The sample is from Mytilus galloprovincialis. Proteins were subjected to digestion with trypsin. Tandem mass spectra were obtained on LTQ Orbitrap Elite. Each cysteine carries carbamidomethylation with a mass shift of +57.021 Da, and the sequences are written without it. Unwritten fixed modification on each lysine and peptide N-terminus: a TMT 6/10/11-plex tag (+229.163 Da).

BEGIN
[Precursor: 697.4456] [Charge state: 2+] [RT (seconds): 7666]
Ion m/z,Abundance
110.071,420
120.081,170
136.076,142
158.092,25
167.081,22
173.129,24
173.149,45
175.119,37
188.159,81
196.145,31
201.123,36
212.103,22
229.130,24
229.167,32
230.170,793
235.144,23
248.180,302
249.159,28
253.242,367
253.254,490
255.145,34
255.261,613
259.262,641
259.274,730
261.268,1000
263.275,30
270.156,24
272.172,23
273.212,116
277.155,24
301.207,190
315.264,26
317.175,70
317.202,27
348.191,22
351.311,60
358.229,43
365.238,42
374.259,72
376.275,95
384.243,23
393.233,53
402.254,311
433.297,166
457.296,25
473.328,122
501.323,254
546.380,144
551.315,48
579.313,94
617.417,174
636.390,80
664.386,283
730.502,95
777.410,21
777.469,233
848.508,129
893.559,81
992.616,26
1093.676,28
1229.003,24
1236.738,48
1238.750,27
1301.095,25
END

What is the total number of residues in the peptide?
It has 9 residues.

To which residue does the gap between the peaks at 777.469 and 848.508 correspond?
For a gap of 71.039, the match is alanine (A), with residue mass 71.037.

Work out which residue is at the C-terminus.
Lysine [K].

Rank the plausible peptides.
ATVYLALGK - 99%

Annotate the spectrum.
[(136.08, "Y immonium"), (230.17, "tag ion"), (273.21, "a1"), (301.21, "b1"), (348.19, "int YLA"), (374.26, "a2"), (376.28, "y1"), (384.24, "b2-H2O"), (402.25, "b2"), (433.30, "y2"), (473.33, "a3"), (501.32, "b3"), (546.38, "y3"), (617.42, "y4"), (636.39, "a4"), (664.39, "b4"), (730.50, "y5"), (777.47, "b5"), (848.51, "b6"), (893.56, "y6"), (1093.68, "y8")]

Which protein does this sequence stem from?
DnaJ homolog subfamily C member 3 (MGAL_10B059876, A0A8B6BPW4), residues 79 to 87.